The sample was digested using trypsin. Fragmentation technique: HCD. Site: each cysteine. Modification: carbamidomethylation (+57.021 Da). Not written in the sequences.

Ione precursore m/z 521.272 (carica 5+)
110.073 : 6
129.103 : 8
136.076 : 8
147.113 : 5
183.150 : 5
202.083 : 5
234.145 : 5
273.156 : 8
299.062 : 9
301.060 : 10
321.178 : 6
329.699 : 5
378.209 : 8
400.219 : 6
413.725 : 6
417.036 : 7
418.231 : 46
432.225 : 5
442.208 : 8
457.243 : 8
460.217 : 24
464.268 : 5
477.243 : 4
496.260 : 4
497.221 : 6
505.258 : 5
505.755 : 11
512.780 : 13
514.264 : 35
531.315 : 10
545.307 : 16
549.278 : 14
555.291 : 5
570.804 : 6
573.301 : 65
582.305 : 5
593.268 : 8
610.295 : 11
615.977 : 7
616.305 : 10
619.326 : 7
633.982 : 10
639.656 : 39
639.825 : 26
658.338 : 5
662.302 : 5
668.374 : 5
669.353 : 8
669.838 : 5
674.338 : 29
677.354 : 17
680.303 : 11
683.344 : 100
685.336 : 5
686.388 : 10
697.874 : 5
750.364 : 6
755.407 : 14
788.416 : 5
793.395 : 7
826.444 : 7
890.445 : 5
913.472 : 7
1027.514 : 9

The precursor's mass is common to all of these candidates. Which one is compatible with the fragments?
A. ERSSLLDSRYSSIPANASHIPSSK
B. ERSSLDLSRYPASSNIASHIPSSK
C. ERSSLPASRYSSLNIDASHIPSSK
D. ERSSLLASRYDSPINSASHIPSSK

The peptide is ERSSLLASRYDSPINSASHIPSSK (D).

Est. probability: 0.99
Ion assignments:
- imm H, 110.073
- y1-H2O, 129.103
- imm Y, 136.076
- y1, 147.113
- internal-NS, 202.083
- y2, 234.145
- y3, 321.178
- y7^2, 378.209
- y4-H2O, 400.219
- y8^2, 413.725
- y4, 418.231
- a4, 432.225
- b4-H2O, 442.208
- y9^2, 457.243
- b4, 460.217
- y10-H2O^2, 505.258
- y10-NH3^2, 505.755
- y10^2, 514.264
- y5, 531.315
- a5, 545.307
- b5-H2O, 555.291
- y11^2, 570.804
- b5, 573.301
- y17^3, 615.977
- y12^2, 619.326
- y18^3, 639.656
- b11^2, 639.825
- y6, 668.374
- b6-NH3, 669.353
- b12-H2O^2, 674.338
- y19^3, 677.354
- b12^2, 683.344
- b6, 686.388
- y7, 755.407
- b14^2, 788.416
- y8, 826.444
- y9, 913.472
- y10, 1027.514